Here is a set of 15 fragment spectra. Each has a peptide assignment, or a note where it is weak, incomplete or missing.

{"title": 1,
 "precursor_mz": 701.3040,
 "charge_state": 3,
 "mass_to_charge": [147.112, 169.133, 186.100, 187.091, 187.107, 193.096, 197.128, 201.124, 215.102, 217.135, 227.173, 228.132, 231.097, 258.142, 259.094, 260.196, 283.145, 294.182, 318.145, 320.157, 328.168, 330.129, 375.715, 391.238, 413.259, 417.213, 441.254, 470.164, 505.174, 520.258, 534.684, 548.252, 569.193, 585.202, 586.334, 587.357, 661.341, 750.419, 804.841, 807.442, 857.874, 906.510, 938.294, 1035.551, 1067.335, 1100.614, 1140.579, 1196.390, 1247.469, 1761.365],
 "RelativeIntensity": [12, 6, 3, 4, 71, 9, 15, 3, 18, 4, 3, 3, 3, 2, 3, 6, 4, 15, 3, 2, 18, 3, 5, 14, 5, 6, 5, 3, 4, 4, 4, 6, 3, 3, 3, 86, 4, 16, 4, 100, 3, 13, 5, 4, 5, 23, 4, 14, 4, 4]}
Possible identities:
- DVDDGLQAAEEVGYPVMIK plus an iron(III) ion in place of three protons (+52.911 Da), site not determined - probable
Measured neutral mass: 2100.890 Da
Fragment matches:
147.112 y1
260.196 y2
391.238 y3
587.357 y5
294.182 y5 2+
750.419 y6
375.715 y6 2+
807.442 y7
906.510 y8
1035.551 y9
215.102 b2
330.129 b3
1196.390 b11
187.107 a2
169.133 int(PV-CO)
197.128 int(PV)
231.097 int(EE-CO)
259.094 int(EE)
318.145 int(GYP)
320.157 int(VGY)
328.168 int(PVM)
417.213 int(VGYP)
441.254 int(PVMI)

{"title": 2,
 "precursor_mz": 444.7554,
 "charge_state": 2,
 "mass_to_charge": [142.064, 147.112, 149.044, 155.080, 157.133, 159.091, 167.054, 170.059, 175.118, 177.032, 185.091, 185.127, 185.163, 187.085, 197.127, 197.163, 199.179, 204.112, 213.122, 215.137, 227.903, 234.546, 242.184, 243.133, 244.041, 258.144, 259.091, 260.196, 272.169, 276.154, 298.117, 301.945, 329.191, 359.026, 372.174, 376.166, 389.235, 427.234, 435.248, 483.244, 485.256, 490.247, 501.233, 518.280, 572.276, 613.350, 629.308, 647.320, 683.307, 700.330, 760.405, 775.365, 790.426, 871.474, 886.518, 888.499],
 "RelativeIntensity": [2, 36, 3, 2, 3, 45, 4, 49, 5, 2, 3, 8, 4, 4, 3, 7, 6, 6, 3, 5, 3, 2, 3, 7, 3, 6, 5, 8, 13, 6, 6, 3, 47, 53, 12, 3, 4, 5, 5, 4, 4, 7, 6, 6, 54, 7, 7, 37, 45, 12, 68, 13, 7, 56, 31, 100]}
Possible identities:
- KLEELEK - probable
Error: -0.2 ppm
Measured neutral mass: 887.496 Da
Order not fixed by the main ion series: none
Fragment matches:
147.112 y1
276.154 y2
389.235 y3
518.280 y4
647.320 y5
760.405 y6
242.184 b2
613.350 b5
258.144 y2-H2O
629.308 y5-H2O
483.244 b4-NH3
888.499 precursor
372.174 int(LEE)
485.256 int(LEEL)

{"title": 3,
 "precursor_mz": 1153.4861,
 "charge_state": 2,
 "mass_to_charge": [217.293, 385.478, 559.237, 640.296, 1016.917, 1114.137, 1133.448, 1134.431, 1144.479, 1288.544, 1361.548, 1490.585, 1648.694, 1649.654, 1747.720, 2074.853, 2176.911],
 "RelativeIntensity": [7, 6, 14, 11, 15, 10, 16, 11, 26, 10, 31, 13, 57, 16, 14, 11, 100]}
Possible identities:
- AATGEEVSAEDLGGADLHC[+305.0682]R - outside chance
Measured neutral mass: 2304.958 Da
Fragment matches:
1133.448 y8
1361.548 y10
1490.585 y11
1648.694 y13
1747.720 y14
559.237 b6
640.296 b7-H2O
1144.479 precursor-H2O 2+

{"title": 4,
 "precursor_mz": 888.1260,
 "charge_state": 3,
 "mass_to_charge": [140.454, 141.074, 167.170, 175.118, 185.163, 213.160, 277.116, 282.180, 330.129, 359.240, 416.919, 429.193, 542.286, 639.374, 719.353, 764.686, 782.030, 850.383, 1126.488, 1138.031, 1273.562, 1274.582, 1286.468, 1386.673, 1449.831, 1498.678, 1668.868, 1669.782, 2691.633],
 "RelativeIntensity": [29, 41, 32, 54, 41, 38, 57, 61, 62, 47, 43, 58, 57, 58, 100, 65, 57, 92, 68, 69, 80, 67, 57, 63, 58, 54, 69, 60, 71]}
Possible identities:
- IVEEAPATIAPLAIFEFMEQCAIR - probable
Measured neutral mass: 2661.356 Da
Fragment matches:
175.118 y1
359.240 y3
719.353 y6
850.383 y7
1126.488 y9
1273.562 y10
1386.673 y11
213.160 b2
542.286 b5
185.163 a2
282.180 int(IAP)
330.129 int(EEA)

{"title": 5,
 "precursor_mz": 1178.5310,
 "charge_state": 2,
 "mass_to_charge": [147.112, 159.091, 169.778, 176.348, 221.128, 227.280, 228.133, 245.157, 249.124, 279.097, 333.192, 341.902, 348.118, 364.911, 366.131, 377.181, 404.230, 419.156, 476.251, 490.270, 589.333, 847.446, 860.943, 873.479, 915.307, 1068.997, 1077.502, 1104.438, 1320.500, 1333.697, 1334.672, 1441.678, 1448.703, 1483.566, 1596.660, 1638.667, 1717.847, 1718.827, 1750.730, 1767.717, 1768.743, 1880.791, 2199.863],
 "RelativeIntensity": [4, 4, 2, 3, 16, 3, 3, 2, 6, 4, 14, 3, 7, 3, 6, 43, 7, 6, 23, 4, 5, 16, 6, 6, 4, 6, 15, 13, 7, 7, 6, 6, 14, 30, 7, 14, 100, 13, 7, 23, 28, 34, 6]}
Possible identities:
- TFQVLGNLYSEGDC[+305.0682]TYLK - outside chance
Measured neutral mass: 2355.047 Da
Fragment matches:
147.112 y1
1104.438 y7
1320.500 y9
1483.566 y10
1596.660 y11
1767.717 y13
1880.791 y14
249.124 b2
377.181 b3
476.251 b4
589.333 b5
873.479 b8
221.128 a2
228.133 int(QV)

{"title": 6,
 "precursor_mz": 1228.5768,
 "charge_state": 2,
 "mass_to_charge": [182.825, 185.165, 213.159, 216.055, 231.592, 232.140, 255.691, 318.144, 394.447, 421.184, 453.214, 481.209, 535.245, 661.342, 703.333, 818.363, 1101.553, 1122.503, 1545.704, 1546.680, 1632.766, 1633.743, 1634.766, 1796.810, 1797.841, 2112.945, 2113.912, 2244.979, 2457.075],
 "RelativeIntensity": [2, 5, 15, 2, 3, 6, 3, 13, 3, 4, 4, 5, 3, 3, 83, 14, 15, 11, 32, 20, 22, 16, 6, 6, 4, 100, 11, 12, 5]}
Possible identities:
- IVMPGYYSPESMGLLDPATSDGR - probable
Error: -0.4 ppm
Measured neutral mass: 2455.139 Da
Cleavage: one end was not made by the enzyme
Order not fixed by the main ion series: I1-V2, P4-Y6, P9-M12, G13-L15, P17-A18, T19-D21, G22-R23
Fragment matches:
232.140 y2
535.245 y5
703.333 y7
818.363 y8
1101.553 y11
1545.704 y15
1632.766 y16
2112.945 y20
1122.503 y21 2+
213.159 b2
661.342 b6
185.165 a2
318.144 int(PGY)
481.209 int(PGYY)

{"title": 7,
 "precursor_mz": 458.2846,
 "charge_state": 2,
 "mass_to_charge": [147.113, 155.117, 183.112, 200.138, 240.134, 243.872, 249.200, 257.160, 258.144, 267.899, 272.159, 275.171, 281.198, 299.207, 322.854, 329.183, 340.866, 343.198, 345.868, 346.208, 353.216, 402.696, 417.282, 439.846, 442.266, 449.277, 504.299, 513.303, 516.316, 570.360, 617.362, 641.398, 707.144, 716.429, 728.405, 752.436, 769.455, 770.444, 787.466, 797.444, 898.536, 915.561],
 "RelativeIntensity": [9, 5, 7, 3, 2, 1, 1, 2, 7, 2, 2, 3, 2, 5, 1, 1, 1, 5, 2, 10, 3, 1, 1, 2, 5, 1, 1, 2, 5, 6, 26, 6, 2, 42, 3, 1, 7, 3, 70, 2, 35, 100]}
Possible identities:
- KAVTK[Acetyl]AQK - probable
Error: -0.3 ppm
Measured neutral mass: 914.555 Da
Order not fixed by the main ion series: none
Fragment matches:
147.113 y1
275.171 y2
346.208 y3
516.316 y4
617.362 y5
716.429 y6
787.466 y7
200.138 b2
299.207 b3
570.360 b5
641.398 b6
769.455 b7
257.160 y2-H2O
258.144 y2-NH3
329.183 y3-NH3
770.444 y7-NH3
183.112 b2-NH3
281.198 b3-H2O
449.277 precursor-H2O 2+
915.561 precursor
272.159 int(TK[Acetyl])
343.198 int(TK[Acetyl]A)
442.266 int(AVTK[Acetyl])

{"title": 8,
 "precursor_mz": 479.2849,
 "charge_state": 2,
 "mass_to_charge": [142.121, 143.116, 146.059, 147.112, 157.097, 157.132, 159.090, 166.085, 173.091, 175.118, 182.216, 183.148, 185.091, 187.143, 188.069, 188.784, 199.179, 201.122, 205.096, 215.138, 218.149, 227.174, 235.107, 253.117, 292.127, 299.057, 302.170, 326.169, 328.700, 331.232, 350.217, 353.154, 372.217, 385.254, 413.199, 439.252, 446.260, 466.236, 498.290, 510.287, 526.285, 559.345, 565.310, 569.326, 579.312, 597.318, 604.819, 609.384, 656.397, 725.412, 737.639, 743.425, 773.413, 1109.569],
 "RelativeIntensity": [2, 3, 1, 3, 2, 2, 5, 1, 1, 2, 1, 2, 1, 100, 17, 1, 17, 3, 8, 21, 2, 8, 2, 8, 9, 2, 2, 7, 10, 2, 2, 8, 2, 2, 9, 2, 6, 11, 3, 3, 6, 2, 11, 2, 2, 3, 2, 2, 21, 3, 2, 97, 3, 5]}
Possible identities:
- TISPLDLAK - secure
Error: +1.0 ppm
Measured neutral mass: 956.555 Da
Cleavage: one end was not made by the enzyme
Order not fixed by the main ion series: T1-I2
Fragment matches:
147.112 y1
218.149 y2
331.232 y3
446.260 y4
559.345 y5
656.397 y6
328.700 y6 2+
743.425 y7
372.217 y7 2+
215.138 b2
302.170 b3
201.122 y2-NH3
725.412 y7-H2O
187.143 a2
157.097 int(SP-CO)
185.091 int(SP)
326.169 int(PLD)
413.199 int(SPLD)
439.252 int(PLDL)
510.287 int(PLDLA)

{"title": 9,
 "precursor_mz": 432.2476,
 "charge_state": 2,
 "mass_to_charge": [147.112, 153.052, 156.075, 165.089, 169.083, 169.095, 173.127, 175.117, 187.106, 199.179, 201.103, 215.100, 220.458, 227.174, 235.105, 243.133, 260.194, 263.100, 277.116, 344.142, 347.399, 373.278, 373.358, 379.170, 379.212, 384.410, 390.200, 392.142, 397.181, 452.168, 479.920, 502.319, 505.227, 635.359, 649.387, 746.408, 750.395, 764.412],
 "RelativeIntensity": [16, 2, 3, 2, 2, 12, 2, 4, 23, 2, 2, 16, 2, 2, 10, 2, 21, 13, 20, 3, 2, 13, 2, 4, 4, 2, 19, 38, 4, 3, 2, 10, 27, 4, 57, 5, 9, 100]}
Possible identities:
- VDFELIK - secure
Error: +0.7 ppm
Measured neutral mass: 862.481 Da
Cleavage: one end was not made by the enzyme
Order not fixed by the main ion series: none
Fragment matches:
147.112 y1
260.194 y2
373.278 y3
502.319 y4
649.387 y5
764.412 y6
215.100 b2
746.408 y6-H2O
187.106 a2
199.179 int(LI-CO)
227.174 int(LI)
235.105 int(DF-CO)
243.133 int(EL)
263.100 int(DF)
277.116 int(FE)
390.200 int(FEL)
392.142 int(DFE)
505.227 int(DFEL)

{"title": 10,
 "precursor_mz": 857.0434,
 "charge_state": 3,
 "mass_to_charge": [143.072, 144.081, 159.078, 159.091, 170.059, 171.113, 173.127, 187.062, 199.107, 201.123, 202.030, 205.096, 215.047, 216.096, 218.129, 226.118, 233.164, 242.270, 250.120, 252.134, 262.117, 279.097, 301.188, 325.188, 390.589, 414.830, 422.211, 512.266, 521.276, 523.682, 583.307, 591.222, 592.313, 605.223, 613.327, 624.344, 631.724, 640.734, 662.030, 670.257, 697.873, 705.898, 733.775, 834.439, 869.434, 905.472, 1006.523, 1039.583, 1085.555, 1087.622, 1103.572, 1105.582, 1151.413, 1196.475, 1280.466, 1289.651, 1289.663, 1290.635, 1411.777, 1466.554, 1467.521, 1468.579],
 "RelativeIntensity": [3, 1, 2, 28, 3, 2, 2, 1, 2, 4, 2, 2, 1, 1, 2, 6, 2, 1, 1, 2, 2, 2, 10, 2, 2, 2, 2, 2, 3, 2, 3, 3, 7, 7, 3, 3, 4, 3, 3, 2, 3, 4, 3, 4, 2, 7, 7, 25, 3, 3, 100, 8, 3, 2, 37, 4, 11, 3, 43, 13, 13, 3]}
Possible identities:
- HLC[+305.0682]GDTNYAWPTAEIAVM[+15.9949]GAK - outside chance
Measured neutral mass: 2568.108 Da
Fragment matches:
422.211 y4
521.276 y5
592.313 y6
834.439 y8
905.472 y9
1006.523 y10
1103.572 y11
1289.651 y12
523.682 b7 2+
605.223 b8 2+
1280.466 b9
640.734 b9 2+
1466.554 b10
733.775 b10 2+
201.123 y2-NH3
1039.583 y11-CH4SO
1085.555 y11-H2O
631.724 b9-H2O 2+
171.113 int(AV)
199.107 int(PT)
216.096 int(TN)
583.307 int(PTAEIA)
159.091 imm(W)

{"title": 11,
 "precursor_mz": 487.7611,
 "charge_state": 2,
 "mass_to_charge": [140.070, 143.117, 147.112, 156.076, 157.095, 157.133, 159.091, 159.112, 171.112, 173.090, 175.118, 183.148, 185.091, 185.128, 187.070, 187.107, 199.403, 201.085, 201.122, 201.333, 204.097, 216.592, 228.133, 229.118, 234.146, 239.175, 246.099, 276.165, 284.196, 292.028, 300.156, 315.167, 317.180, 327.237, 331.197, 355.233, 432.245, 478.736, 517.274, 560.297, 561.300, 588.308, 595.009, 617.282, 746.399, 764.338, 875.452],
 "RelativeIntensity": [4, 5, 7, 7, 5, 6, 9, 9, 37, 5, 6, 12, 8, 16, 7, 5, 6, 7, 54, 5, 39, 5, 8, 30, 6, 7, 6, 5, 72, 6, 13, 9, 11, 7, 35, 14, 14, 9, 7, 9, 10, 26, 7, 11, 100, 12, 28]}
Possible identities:
- VESVQTPSK - secure
Error: -0.4 ppm
Measured neutral mass: 973.508 Da
Cleavage: one end was not made by the enzyme
Order not fixed by the main ion series: S3-V4
Fragment matches:
147.112 y1
234.146 y2
331.197 y3
432.245 y4
560.297 y5
746.399 y7
875.452 y8
229.118 b2
201.122 a2
315.167 int(SVQ)

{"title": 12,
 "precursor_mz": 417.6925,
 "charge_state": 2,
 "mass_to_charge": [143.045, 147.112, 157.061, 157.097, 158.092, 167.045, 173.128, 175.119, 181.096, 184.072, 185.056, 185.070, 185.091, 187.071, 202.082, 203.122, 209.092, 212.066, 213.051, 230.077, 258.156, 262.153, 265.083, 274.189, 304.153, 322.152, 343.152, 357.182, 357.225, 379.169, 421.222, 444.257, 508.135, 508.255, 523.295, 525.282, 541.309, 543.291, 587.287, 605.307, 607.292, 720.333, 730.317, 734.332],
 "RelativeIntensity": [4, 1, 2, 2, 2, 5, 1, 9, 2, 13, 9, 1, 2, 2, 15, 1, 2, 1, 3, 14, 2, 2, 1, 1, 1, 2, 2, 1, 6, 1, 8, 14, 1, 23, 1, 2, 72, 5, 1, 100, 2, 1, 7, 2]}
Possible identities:
- NDPSVM[Oxidation]R - secure
Error: +0.4 ppm
Measured neutral mass: 833.370 Da
Cleavage: one end was not made by the enzyme
Order not fixed by the main ion series: none
Fragment matches:
175.119 y1
322.152 y2
421.222 y3
508.255 y4
605.307 y5
720.333 y6
230.077 b2
158.092 y1-NH3
258.156 y2-CH4SO
357.225 y3-CH4SO
444.257 y4-CH4SO
541.309 y5-CH4SO
212.066 b2-H2O
213.051 b2-NH3
202.082 a2
157.097 int(PS-CO)
185.091 int(PS)

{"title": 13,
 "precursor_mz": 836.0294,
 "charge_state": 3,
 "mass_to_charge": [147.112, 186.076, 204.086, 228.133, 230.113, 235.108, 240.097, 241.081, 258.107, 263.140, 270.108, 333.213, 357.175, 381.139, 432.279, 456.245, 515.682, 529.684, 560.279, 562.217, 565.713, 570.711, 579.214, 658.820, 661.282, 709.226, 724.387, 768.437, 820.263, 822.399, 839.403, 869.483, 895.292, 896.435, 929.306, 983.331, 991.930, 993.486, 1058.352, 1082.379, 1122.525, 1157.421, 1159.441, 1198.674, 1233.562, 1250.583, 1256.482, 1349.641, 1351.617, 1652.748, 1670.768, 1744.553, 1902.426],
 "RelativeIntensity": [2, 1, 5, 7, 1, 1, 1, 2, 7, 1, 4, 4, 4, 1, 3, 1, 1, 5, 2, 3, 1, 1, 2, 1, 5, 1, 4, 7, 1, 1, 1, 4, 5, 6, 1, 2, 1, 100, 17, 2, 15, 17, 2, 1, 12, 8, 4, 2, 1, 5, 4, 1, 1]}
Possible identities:
- DGSC[+305.0682]GVAYVVQEPGDYEVSVK - outside chance
Measured neutral mass: 2505.066 Da
Fragment matches:
147.112 y1
333.213 y3
432.279 y4
724.387 y6
839.403 y7
896.435 y8
993.486 y9
1122.525 y10
1250.583 y11
1349.641 y12
895.292 b7
1058.352 b8
1157.421 b9
1256.482 b10
1233.562 y11-NH3
228.133 int(VQ)
230.113 int(QE-CO)
235.108 int(AY)
240.097 int(QE-H2O)
258.107 int(QE)
263.140 int(YV)
270.108 int(PGD)
357.175 int(VQE)
456.245 int(VVQE)
661.282 int(PGDYEV)

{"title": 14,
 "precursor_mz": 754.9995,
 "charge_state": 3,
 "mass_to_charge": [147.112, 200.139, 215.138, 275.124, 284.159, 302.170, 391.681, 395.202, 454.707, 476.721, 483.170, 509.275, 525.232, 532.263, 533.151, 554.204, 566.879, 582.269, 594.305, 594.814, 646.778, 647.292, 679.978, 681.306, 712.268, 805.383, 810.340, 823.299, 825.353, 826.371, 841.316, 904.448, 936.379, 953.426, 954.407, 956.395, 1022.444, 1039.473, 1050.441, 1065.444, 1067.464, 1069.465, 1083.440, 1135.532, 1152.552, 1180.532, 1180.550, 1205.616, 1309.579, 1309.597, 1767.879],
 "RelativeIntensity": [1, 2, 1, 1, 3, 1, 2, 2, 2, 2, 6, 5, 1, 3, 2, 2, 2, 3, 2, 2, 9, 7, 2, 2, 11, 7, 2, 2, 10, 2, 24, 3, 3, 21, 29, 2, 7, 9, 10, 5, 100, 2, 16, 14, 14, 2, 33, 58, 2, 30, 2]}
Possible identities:
- TGVHHYSGNNIELGTAC[+305.0682]GK - outside chance
Measured neutral mass: 2261.977 Da
Fragment matches:
147.112 y1
841.316 y6
954.407 y7
1083.440 y8
395.202 b4
532.263 b5
391.681 b7 2+
953.426 b9
1067.464 b10
1180.550 b11
1309.597 b12
823.299 y6-H2O
1065.444 y8-H2O
1050.441 b10-NH3
525.232 b10-H2O 2+
582.269 b11-NH3 2+
646.778 b12-NH3 2+
1039.473 a10
1152.552 a11
275.124 int(HH)

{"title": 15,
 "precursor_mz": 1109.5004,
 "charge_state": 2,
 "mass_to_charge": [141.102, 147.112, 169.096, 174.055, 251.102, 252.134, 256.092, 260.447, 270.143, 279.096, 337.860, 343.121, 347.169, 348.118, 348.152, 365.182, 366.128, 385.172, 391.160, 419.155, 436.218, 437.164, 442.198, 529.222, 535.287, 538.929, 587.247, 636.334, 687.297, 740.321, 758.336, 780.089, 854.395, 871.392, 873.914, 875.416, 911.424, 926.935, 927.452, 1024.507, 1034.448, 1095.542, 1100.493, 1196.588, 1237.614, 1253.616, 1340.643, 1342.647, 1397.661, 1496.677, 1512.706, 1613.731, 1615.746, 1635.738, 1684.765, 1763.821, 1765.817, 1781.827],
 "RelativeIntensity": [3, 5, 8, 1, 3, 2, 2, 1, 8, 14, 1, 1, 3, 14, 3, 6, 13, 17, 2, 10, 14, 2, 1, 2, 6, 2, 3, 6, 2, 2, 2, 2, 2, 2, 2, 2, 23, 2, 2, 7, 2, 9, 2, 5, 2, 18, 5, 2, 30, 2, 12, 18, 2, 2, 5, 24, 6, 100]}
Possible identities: unknown
Measured neutral mass: 2216.986 Da

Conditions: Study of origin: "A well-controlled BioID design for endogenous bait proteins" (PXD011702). The sample material stems from Homo sapiens. The study develops a BioID proximity-labelling design for endogenous p53 in which a T2A-BirA* module is knocked into the TP53 locus and a base editor converts T2A cleavage into a p53-BirA* fusion, giving isogenic control and bait populations. Endogenous-design samples are compared with forced overexpression of p53-BirA* and parental controls by label-free quantification after doxorubicin treatment, in biological triplicate. HCT116 cells, doxorubicin 1 µM and biotin 50 µM for 24 h, RIPA lysis, streptavidin bead enrichment of biotinylated proteins, on-bead trypsin digestion, label-free LC-MS/MS on Q Exactive (HCD). The proteins had been digested by trypsin. Data acquired on Q Exactive. These are deconvoluted peaks, so an ion of higher charge, the precursor included, can appear at its 1+ m/z.